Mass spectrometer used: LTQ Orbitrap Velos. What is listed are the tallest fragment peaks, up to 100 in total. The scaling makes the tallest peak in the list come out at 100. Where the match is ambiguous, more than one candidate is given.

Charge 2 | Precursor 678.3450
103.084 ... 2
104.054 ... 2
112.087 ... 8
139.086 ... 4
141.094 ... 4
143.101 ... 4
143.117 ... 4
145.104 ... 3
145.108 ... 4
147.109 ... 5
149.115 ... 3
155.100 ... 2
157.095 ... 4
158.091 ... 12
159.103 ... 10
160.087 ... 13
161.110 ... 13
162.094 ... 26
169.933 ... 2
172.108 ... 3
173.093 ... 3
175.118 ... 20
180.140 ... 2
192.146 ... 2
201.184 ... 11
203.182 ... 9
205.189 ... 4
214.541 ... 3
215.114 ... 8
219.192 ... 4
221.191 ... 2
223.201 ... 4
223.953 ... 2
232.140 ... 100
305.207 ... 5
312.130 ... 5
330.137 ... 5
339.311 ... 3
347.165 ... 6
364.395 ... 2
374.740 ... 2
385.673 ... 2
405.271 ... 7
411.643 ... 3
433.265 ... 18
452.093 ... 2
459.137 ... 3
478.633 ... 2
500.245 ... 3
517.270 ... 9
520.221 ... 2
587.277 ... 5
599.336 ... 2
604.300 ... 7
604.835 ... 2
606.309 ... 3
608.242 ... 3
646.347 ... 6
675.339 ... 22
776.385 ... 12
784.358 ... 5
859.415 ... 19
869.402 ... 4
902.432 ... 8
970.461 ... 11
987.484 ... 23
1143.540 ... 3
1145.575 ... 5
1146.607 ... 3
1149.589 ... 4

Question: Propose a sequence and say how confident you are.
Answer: [iTRAQ8plex]-QM[Oxidation]TASGIDGR
Reliability: confident, 99%
Runners-up: none close

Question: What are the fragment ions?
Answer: Imm-M (104.054); Imm-R-NH3 (112.087); y1-NH3 (158.091); internal-TA (173.093); y1 (175.118); y2-NH3 (215.114); y2 (232.140); intact tag (305.207); y3-NH3 (330.137); y3 (347.165); a1 (405.271); b1 (433.265); y5-NH3 (500.245); y5 (517.270); y6-NH3 (587.277); y6 (604.300); parent-CH4SO 2+ (646.347); y7 (675.339); y8 (776.385); y9-CH4SO (859.415)

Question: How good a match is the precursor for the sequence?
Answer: m/z calculated: 678.3482. Resulting error: -4.7 ppm.

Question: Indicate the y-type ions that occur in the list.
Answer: y1, y2, y3, y5, y6, y7 and y8.

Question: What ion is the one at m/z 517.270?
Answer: Ion y5 is the peak at m/z 517.270: the last 5 residues (GIDGR), charge 1+.